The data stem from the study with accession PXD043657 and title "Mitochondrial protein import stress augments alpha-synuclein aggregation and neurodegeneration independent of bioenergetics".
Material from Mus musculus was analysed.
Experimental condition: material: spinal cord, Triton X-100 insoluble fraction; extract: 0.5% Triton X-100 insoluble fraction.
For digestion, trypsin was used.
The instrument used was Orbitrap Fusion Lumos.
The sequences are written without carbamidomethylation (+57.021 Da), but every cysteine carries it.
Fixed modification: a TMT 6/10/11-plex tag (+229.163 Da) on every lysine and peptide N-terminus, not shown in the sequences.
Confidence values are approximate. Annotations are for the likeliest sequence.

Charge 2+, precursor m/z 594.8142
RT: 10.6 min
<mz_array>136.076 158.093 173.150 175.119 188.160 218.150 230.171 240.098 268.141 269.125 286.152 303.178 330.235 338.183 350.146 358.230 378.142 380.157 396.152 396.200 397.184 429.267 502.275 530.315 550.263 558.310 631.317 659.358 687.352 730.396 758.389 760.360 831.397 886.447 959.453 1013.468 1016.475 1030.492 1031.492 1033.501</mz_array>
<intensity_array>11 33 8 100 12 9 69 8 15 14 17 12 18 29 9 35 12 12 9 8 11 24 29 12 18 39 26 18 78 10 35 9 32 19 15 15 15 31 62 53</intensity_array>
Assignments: y1-NH3 = 158.09, y1 = 175.12, tag ion = 230.17, y2-NH3 = 286.15, y2 = 303.18, a1 = 330.24, b1 = 358.23, b2 = 429.27, y4 = 502.28, a3 = 530.32, b3 = 558.31, y5 = 631.32, a4 = 659.36, b4 = 687.35, a5 = 730.40, b5 = 758.39, y6 = 760.36, y7 = 831.40, b6 = 886.45
Leading candidate: QAEEAQQR
Est. probability: 99%
Not ruled out: none
Formula: C45[13C]4H82N15[15N]O18
Monoisotopic mass: 1187.6098 Da
Mass error: +3.4 ppm
Matched intensity: 62%
Bonds covered: 7 of 7
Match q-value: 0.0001
Organism: Mus musculus
Residues whose order the peaks leave open: none